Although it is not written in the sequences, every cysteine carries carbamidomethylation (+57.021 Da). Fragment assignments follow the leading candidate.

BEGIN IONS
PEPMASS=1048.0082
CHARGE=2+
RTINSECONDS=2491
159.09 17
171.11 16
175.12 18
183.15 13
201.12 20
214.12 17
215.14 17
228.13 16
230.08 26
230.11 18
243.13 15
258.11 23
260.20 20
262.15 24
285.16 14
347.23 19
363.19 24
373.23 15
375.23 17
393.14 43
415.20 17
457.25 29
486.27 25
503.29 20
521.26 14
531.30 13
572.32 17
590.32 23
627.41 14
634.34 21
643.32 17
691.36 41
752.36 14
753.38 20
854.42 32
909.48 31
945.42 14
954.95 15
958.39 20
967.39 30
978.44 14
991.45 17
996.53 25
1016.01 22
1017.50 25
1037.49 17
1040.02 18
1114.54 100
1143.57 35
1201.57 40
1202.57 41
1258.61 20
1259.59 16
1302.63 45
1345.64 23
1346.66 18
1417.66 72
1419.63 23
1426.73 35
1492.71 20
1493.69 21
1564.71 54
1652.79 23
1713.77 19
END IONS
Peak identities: 171.11 -> b2, 363.19 -> y3, 503.29 -> a5, 531.30 -> b5, 634.34 -> y6, 691.36 -> y7, 854.42 -> y8, 991.45 -> y18++, 1017.50 -> y9, 1114.54 -> y10, 1201.57 -> y11, 1202.57 -> y11 isotope, 1302.63 -> y12, 1417.66 -> y13, 1564.71 -> y14
First choice: LGVNFFDTSPYYGGTLSEK
Match confidence: almost certain
Formula: C97H139N21O31
Calculated monoisotopic mass: 2093.9946 Da
Precursor error: +3.5 ppm
Matched intensity: 36%
Bonds covered: 12 of 18
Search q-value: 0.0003
Order taken from the database: V3-F5, G14-L16, S17-K19

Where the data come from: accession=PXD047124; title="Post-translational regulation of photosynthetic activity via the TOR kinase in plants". Derived from Nicotiana benthamiana. The sample: material: leaf; treatment: biotin labelling; time: 30 min; extract: streptavidin enrichment of biotinylated proteins. Protein digestion was performed with trypsin. The instrument was Q Exactive, and the fragmentation method was HCD.